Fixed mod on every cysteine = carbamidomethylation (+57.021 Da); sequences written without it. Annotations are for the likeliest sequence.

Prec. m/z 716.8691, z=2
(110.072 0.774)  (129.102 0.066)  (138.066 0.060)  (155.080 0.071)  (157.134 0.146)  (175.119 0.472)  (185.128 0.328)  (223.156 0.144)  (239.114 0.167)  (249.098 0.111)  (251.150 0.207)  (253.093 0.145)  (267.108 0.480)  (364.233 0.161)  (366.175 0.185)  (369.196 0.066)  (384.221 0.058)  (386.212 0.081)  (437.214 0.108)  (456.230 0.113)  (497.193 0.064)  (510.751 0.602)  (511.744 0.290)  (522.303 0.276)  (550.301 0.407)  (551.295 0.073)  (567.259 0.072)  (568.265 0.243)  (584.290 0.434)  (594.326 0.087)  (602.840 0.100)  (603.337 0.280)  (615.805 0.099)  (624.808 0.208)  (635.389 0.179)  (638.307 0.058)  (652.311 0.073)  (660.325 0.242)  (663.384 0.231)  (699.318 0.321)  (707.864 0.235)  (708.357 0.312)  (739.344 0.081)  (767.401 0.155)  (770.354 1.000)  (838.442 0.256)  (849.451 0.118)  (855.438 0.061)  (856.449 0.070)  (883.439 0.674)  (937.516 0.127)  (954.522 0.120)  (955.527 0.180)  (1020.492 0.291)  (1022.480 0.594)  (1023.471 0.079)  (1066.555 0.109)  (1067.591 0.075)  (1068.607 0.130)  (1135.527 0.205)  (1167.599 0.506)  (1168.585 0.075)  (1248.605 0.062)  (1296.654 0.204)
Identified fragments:
y1 175.119
y3 369.196
y4 456.230
y5 584.290
y6 699.318
y7 770.354
y8 883.439
y9 1020.492
y9^2 510.751
y10 1135.527
y10^2 568.265
y11 1248.605
y11^2 624.808
y12^2 660.325
b2 185.128
b5 550.301
b6 663.384
b8 849.451
y5-17 567.259
y11-18^2 615.805
a2 157.134
a5 522.303
a6 635.389
p-18^2 707.864
p-17^2 708.357
HL-28 internal 223.156
HL internal 251.150
DH internal 253.093
LDH internal 366.175
ALDH internal 437.214
imm H 110.072
Top hit: LALDHLADQSGHR
Confidence: 99%
Modified residues: none
Monoisotopic mass: 1431.7219 Da
Precursor error: +1.2 ppm
Bonds covered: 11 of 12
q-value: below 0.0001
Source protein: UDP-glucose 4-epimerase (galE, Q0RDT8)
Precursor neutral mass: 1431.724 Da
Likely co-fragmented peptide: HETEVAGATISYR [z=2] - b2 267.108, y7 767.401, y8 838.442, y9 937.516, y10 1066.555, y11 1167.599

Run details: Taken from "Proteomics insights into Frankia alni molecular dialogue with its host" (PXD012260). Sample origin: Frankia alni ACN14a. Proteins were digested with trypsin. Mass spectrometer: Q Exactive.